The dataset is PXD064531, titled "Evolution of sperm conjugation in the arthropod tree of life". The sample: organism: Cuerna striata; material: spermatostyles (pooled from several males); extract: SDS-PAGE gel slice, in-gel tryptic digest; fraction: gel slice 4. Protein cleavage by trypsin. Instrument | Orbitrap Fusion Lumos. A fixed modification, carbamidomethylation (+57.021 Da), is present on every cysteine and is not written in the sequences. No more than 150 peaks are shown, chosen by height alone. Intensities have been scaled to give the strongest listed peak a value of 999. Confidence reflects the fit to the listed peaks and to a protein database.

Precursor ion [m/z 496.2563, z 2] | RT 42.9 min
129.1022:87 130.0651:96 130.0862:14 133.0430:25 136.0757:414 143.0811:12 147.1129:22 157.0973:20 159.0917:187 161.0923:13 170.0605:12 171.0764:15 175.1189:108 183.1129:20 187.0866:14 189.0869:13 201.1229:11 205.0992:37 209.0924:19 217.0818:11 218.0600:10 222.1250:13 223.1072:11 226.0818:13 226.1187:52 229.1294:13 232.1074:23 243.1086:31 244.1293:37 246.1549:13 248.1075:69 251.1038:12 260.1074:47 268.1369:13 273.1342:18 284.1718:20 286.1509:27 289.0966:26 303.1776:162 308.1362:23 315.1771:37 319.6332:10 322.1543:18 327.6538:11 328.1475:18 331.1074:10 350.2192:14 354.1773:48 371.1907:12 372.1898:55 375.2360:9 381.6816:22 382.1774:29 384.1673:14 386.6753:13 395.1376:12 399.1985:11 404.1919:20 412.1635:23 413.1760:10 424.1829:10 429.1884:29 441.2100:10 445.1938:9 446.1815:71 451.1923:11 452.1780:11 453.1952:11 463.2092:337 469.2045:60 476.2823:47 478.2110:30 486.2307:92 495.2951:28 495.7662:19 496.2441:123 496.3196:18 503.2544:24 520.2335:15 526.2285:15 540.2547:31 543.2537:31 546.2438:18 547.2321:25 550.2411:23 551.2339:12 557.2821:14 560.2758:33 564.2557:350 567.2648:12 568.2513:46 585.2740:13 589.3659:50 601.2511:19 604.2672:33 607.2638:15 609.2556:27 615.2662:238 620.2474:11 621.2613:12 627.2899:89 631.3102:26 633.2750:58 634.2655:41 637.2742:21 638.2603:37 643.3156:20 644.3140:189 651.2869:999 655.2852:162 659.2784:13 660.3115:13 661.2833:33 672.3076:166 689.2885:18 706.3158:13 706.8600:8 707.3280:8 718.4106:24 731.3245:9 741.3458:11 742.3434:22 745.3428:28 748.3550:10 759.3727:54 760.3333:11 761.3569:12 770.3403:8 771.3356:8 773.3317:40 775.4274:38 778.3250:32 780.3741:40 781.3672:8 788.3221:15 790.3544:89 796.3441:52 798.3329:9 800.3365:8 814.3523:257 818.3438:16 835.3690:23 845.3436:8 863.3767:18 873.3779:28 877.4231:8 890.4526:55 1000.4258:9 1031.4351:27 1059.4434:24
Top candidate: TDGELTVTR
Match confidence: probable, 90%
Monoisotopic mass: 990.4982 Da | Precursor error: -0.1 ppm | Matched intensity: 5% | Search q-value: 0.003 | From protein: Electron transfer flavoprotein subunit beta (g.14212, A0A1B6F3Z7) | Protein positions: 154-162
Fragment assignments:
  175.1189 y1
  375.2360 y3
  476.2823 y4
  589.3659 y5
  718.4106 y6
  775.4274 y7
  890.4526 y8
  217.0818 b2
  189.0869 a2